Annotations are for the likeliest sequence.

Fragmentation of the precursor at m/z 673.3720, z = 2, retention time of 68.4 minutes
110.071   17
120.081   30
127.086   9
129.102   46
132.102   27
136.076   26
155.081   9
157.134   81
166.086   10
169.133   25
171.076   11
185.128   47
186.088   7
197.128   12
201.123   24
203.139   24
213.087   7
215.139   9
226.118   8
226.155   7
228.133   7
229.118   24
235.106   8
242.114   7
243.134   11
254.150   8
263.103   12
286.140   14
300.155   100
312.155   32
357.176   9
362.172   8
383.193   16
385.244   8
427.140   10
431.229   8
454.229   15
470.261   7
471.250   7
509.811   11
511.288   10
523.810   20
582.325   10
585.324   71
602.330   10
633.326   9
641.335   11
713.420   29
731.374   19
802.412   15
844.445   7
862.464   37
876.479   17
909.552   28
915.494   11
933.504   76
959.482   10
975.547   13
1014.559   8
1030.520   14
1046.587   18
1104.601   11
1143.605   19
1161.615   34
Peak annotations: y1 +I = 132.102, y2 +A = 203.139, y6 = 585.324, y7 +K = 713.420, y8 +Y = 876.479, y9 +G = 933.504, y10 +L = 1046.587, y11 +D = 1161.615, b2 +AL = 185.128, b3 +D = 300.155, b5 +LG = 470.261, b6 +Y = 633.326, b9 +KPG = 915.494, b10 +V = 1014.559, b11 +E = 1143.605, a2 = 157.134, int PG-CO = 127.086, int PG = 155.081, int LD-CO = 201.123, int KP = 226.155, int LD = 229.118, int PGV = 254.150, int DLG = 286.140, int GVEA = 357.176, int PGVE = 383.193, int PGVEA = 454.229, imm(Y) = 136.076
Proposed peptides: {"ALDLGYKPGVEAI": "near certain, 99%"}
Elemental formula: C62H100N14O19
Monoisotopic mass: 1344.7289 Da
Error: +0.4 ppm
Share of listed intensity explained: 58%
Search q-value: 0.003
From protein: NADH-ubiquinone oxidoreductase 75 kDa subunit, mitochondrial (NDUFS1, P28331)
Protein's organism: Homo sapiens
Observed mass: 1344.729 Da

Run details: The sample comes from Homo sapiens. Sample conditions: extract: HLA-I bound peptides (immunoprecipitation). The workflow contained no protease digestion step. Spectra were recorded on Orbitrap Fusion Lumos using HCD fragmentation.